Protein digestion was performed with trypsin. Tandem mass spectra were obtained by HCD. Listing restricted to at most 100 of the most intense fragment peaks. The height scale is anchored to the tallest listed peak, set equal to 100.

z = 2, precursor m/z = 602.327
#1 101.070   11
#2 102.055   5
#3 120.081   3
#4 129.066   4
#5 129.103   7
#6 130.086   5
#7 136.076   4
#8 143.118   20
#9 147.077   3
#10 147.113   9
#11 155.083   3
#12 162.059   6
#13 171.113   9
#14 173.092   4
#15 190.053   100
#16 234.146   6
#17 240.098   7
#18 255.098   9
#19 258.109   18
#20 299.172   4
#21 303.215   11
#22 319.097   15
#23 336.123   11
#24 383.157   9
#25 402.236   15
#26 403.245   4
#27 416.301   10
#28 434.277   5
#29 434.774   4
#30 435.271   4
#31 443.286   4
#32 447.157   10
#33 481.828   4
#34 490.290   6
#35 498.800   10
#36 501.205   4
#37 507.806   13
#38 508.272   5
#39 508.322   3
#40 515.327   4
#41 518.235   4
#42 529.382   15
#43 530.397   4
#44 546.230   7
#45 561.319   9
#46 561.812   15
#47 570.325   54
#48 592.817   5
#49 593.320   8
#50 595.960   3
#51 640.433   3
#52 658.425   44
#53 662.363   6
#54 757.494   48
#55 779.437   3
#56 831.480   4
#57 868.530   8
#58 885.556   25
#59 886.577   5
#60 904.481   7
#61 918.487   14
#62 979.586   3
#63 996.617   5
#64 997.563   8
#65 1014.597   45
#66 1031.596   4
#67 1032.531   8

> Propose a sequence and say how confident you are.
[+42.0106]-M[+15.9949]EQVEILRK (99%)

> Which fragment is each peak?
101.070 imm. Q, 102.055 imm. E, 129.103 y1-H2O, 130.086 y1-NH3, 147.113 y1, 162.059 a1, 190.053 b1, 240.098 internal EQ-H2O, 255.098 b2-CH4SO, 258.109 internal EQ, 303.215 y2, 319.097 b2, 383.157 b3-CH4SO, 416.301 y3, 434.277 y7-H2O 2+, 434.774 y7-NH3 2+, 443.286 y7 2+, 447.157 b3, 498.800 y8-H2O 2+, 507.806 y8 2+, 529.382 y4, 546.230 b4, 570.325 precursor-CH4SO 2+, 593.320 precursor-H2O 2+, 658.425 y5, 757.494 y6, 868.530 y7-NH3, 885.556 y7, 997.563 y8-NH3, 1014.597 y8

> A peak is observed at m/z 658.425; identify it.
m/z 658.425 corresponds to y5, i.e. the last 5 residues (EILRK), charge 1+.

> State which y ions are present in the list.
y1, y2, y3, y4, y5, y6, y7 and y8.